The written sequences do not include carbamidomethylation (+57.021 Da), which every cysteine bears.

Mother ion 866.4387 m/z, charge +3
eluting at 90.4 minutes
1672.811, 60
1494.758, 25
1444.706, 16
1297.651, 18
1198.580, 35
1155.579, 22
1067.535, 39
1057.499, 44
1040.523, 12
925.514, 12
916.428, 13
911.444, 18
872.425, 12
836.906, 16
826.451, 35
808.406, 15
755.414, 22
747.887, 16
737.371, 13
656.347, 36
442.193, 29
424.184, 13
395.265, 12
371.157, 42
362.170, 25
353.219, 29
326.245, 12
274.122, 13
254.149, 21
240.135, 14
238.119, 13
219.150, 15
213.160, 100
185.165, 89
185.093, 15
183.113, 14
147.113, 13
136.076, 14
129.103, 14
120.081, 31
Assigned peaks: y1 +K = 147.113 | y7 = 911.444 | y9 +GV = 1067.535 | y10 +M = 1198.580 | y11 +V = 1297.651 | y12 +F = 1444.706 | y14 +PM = 1672.811 | y14 2+ = 836.906 | y15 2+ +A = 872.425 | y19 2+ = 1057.499 | b2 +VI = 213.160 | b3 +I = 326.245 | y1-H2O = 129.103 | b4-H2O = 395.265 | a2 = 185.165 | int. PS = 185.093 | int. PSAD = 371.157 | int. PSADA = 442.193 | immonium F = 120.081 | immonium Y = 136.076
Proposed peptides:
* VIISAPSADAPMFVMGVNEEKYTK [0.90]
Molecular formula: C116H185N27O36S2
Theoretical neutral mass: 2596.2917 Da
Intensity explained: 62%
Backbone bonds with an ion: 11 of 23
Residues the ladder does not order: V1-I2, S4-A5, P6-D9, P11-M12, G16-V17, N18-T23

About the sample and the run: Protein cleavage by trypsin. Source instrument: Q Exactive HF.